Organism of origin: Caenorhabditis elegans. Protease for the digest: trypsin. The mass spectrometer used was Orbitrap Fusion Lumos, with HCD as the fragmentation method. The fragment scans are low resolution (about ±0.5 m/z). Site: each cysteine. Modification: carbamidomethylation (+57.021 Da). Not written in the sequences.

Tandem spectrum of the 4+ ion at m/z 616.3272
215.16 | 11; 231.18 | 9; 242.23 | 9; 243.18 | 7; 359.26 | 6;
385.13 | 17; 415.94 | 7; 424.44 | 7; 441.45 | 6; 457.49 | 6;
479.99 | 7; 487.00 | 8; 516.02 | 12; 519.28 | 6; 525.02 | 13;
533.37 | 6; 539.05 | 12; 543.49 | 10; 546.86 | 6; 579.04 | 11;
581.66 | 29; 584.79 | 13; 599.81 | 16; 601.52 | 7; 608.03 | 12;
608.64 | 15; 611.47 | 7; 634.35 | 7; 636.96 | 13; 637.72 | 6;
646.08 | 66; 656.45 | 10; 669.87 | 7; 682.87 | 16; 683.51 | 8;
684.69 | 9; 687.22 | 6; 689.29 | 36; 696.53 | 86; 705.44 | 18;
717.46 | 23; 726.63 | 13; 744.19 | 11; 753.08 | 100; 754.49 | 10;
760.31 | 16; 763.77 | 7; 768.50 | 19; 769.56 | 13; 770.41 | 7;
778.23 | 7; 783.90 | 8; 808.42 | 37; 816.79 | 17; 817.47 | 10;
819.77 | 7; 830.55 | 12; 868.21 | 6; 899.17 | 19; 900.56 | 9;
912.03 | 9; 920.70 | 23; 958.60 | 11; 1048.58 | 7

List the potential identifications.
LAKQFELQLTELQSKADEQSR
ID confidence: almost certain

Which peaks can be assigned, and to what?
753.08 -> y13^2, 696.53 -> y12^2, 646.08 -> y11^2, 581.66 -> y10^2, 717.46 -> b6, 920.70 -> y8, 705.44 -> y6, 760.31 -> y19^3, 525.02 -> y9^2, 830.55 -> b7, 958.60 -> b8, 424.44 -> b4-NH3, 479.99 -> b8^2, 634.35 -> y5, 415.94 -> b7^2, 1048.58 -> y9, 519.28 -> y4, 359.26 -> b6^2, 441.45 -> b4

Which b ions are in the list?
b4, b6, b7 and b8.